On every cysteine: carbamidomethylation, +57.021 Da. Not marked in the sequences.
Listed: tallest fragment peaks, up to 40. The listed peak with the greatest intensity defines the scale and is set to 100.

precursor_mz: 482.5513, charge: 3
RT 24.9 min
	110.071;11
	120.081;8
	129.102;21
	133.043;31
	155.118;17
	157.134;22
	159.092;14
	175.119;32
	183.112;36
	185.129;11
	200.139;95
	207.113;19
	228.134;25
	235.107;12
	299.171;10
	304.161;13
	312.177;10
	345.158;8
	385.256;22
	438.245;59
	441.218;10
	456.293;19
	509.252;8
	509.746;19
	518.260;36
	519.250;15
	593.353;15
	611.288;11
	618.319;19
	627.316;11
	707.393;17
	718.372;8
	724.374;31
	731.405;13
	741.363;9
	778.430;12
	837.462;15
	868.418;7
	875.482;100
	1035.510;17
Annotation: 175.119: y1 +R, 312.177: y2 +H, 441.218: y3 +E, 627.316: y5 +SV, 741.363: y6 +N, 228.134: b2 +QV, 200.139: a2, 110.071: imm. H, 133.043: imm. C(cam), 159.092: imm. W
Candidate sequences:
1. QVCMWNSVEHR, probability 99%
Modifications: only the fixed ones
Calculated mass: 1444.6340 Da
Precursor mass error: -1.3 ppm
Intensity explained: 29%
Backbone bonds with an ion: 6 of 10
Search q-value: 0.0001
Protein's organism: Bos taurus
Observed mass: 1444.632 Da
Order not shown by the fragments: Q1-V2, C3-W5, S7-V8
Likely interfering peptide: NLALCPANHAPLR (3+, m/z 482.93): 299.171: b3, 385.256: y3, 456.293: y4, 593.353: y5, 707.393: y6, 778.430: y7, 875.482: y8, 1035.510: y9

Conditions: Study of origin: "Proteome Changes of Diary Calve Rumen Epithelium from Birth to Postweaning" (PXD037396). The sample was sourced from Bos taurus. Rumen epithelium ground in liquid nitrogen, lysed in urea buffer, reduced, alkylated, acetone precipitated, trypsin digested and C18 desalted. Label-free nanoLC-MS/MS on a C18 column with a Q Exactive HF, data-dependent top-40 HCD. Experimental condition: strain: Holstein; material: rumen epithelium. Peptides were produced with trypsin as the protease. The measurements used Q Exactive HF as the mass spectrometer and HCD for fragmentation.